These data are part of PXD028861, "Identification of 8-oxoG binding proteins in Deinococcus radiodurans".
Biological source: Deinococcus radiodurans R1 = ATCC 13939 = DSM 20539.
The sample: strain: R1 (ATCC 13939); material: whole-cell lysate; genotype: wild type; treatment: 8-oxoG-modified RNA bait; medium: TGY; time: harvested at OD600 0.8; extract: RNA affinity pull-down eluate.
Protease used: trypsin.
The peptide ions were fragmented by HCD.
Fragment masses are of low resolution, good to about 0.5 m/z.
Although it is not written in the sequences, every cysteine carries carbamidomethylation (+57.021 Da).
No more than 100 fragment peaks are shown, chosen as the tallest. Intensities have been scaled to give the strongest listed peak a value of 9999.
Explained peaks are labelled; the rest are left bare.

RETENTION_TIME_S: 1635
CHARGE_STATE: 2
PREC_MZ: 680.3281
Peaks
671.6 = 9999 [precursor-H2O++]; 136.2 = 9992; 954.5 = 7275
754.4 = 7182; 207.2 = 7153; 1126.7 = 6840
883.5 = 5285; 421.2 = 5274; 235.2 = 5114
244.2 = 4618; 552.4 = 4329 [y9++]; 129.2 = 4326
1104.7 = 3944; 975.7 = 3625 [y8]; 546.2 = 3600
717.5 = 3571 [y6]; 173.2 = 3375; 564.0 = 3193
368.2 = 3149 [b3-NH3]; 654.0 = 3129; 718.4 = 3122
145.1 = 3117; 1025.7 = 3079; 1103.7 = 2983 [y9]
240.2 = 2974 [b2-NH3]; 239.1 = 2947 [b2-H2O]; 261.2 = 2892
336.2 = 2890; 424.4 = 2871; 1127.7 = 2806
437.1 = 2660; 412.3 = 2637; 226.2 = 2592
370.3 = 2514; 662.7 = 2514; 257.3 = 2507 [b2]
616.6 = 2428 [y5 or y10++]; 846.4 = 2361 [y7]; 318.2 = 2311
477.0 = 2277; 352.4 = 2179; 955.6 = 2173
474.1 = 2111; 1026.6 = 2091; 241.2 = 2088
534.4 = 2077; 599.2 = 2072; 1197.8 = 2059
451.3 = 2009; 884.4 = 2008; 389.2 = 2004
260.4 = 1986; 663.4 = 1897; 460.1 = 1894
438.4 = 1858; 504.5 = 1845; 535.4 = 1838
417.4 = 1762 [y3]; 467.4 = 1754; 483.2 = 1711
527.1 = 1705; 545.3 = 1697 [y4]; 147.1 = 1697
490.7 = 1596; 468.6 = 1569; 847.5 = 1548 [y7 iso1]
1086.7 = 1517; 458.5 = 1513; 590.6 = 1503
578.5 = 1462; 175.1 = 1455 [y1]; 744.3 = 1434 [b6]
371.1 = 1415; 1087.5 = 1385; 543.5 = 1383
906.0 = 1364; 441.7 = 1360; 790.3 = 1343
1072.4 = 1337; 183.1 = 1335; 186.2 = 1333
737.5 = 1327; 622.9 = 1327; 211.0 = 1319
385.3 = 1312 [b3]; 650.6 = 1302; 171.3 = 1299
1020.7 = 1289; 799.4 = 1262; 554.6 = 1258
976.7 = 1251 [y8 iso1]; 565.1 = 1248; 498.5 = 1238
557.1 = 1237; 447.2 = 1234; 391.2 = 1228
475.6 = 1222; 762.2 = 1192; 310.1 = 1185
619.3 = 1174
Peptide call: QQQEETAQLER
Assignment confidence: firm
Other contenders: none close
PTMs: none
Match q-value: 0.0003
Measured neutral mass: 1358.642 Da
Residues the ladder does not order: L9-E10